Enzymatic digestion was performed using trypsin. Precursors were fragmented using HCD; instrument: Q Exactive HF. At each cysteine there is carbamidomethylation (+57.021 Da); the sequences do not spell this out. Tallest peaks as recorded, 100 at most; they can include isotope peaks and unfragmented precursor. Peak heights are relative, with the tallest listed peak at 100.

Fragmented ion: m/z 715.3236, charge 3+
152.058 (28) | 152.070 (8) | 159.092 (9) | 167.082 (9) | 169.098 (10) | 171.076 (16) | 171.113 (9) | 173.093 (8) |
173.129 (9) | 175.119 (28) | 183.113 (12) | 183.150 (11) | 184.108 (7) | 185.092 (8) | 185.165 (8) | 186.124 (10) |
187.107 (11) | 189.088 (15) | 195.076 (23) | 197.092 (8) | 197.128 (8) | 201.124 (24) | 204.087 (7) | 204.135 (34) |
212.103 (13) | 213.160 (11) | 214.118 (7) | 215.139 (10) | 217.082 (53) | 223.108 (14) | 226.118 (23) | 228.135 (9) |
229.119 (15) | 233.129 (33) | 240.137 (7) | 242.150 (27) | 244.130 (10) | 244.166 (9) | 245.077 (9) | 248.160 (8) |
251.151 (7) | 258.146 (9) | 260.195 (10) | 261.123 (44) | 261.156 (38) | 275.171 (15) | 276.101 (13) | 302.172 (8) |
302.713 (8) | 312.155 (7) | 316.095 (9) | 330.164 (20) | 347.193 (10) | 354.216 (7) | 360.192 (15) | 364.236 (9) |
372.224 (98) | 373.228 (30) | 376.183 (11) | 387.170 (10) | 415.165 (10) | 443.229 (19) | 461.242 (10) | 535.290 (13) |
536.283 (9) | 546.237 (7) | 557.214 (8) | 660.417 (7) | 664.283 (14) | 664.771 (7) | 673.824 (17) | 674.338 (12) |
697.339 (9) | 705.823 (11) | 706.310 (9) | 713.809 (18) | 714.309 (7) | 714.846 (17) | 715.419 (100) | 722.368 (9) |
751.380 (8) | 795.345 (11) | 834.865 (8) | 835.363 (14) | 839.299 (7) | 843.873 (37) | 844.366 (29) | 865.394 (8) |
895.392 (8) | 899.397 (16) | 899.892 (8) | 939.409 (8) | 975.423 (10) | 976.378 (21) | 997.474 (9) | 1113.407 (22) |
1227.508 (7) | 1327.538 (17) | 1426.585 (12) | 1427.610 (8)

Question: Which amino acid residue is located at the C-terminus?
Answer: Residue: lysine (K).

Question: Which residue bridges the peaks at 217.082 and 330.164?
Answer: The two peaks differ by 113.082; this matches leucine or isoleucine (L/I), residue mass 113.084.

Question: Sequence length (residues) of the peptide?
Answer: The peptide has 18 residues.

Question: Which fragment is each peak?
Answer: 217.082 (b2), 261.156 (y2), 843.873 (y14^2), 1113.407 (y9), 976.378 (y8), 330.164 (b3), 1327.538 (y11), 899.397 (y15-NH3^2), 189.088 (a2), 360.192 (int. PYV), 664.283 (y11^2), 835.363 (y14-NH3^2), 376.183 (y3), 795.345 (y13^2), 244.130 (y2-NH3), 461.242 (int. PYVT), 834.865 (y14-H2O^2), 557.214 (y9^2), 899.892 (y15-NH3^2 iso1), 302.172 (a3), 839.299 (y7), 312.155 (b3-H2O), 546.237 (y5-H2O)

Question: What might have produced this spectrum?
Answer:
1. TDIQPYVTIHHN[+0.9840]CGMDNK [95%]

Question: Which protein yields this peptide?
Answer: Transthyretin-like family protein (ttr-48, Q23378, Caenorhabditis elegans), residues 94 to 111.